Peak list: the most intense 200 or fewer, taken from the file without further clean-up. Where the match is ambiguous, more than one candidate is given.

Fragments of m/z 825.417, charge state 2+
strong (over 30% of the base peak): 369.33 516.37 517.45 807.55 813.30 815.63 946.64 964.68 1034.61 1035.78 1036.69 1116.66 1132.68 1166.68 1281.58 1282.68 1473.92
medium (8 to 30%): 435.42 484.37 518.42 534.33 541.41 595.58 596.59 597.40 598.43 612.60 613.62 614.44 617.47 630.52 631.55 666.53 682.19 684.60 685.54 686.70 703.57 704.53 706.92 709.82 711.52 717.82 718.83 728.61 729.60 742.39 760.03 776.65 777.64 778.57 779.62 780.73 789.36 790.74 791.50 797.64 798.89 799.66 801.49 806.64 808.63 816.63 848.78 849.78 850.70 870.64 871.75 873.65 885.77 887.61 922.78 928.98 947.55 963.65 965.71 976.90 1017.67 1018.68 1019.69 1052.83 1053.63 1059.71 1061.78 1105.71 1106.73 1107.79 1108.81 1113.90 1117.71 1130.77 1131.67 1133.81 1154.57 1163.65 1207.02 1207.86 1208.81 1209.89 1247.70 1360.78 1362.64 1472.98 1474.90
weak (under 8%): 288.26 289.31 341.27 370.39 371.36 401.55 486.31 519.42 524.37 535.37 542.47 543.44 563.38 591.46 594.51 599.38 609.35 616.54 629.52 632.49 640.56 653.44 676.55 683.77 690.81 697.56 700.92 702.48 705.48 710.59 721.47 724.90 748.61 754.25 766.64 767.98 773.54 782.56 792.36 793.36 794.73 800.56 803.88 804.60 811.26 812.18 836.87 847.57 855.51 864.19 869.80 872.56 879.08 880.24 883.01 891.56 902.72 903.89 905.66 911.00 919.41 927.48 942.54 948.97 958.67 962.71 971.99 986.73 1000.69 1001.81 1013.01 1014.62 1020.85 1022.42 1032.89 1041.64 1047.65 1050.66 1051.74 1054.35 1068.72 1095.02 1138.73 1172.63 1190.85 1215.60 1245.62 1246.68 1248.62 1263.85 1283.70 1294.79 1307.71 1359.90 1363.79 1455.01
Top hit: LC[Propionamide]FVGLMSMIDPPR
Reliability: 0.75
Neutral mass: 1648.819 Da
Peaks accounted for: {"369.33": "y3", "484.37": "y4", "728.61": "y6", "815.63": "y7", "946.64": "y8", "1059.71": "y9", "1116.66": "y10", "1362.64": "y12", "682.19": "y12 2+", "288.26": "b2", "435.42": "b3", "534.33": "b4", "591.46": "b5", "704.53": "b6", "1053.63": "b9", "1166.68": "b10", "1281.58": "b11", "1041.64": "y9-H2O", "516.37": "b4-H2O", "1360.78": "b12-H2O", "563.38": "a5", "676.55": "a6", "370.39": "y3 iso1", "705.48": "b6 iso1", "729.60": "y6 iso1", "947.55": "y8 iso1", "1117.71": "y10 iso1", "1282.68": "b11 iso1", "1363.79": "y12 iso1"}

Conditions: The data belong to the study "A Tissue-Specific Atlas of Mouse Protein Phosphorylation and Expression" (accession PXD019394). The sample material stems from Mus musculus. Conditions of this sample: run type: fraction series; material: brain; extract: whole proteome, in-gel tryptic digest; fraction: 5. Digestion of the proteins employed trypsin. MS2 spectra: CID, acquired on LTQ Orbitrap. Fragment masses are of low resolution, good to about 0.5 m/z.